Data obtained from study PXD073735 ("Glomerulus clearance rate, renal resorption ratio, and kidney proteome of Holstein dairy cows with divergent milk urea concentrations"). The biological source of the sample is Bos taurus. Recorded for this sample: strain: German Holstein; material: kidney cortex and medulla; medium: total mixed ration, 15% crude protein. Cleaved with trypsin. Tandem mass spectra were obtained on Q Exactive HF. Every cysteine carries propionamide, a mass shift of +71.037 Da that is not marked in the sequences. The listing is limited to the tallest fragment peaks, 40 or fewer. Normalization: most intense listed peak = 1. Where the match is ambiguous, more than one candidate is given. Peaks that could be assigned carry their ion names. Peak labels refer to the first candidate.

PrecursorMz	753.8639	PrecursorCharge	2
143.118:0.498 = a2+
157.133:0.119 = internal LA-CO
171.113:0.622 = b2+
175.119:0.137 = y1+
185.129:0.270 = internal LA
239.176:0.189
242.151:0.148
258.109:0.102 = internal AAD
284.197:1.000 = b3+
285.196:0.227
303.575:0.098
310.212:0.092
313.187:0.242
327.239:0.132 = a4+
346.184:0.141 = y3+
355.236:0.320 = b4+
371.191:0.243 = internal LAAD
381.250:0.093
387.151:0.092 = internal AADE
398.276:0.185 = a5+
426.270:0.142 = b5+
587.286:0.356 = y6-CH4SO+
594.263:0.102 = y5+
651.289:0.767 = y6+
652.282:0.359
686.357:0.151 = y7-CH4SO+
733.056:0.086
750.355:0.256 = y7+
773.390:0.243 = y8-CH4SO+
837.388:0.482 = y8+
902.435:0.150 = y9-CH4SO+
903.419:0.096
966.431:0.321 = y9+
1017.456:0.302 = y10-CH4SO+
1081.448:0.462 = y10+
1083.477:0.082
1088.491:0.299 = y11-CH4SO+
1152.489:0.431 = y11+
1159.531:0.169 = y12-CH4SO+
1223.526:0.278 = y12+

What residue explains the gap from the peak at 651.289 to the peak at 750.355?
They sit 99.066 apart, and that matches valine (V) (residue mass 99.068).

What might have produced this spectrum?
GILAADESVGTM(ox)GNR (firm, 99%)

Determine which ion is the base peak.
The peak at m/z 284.197 is the ion b3+, which here means the first 3 residues (GIL), charge 1+.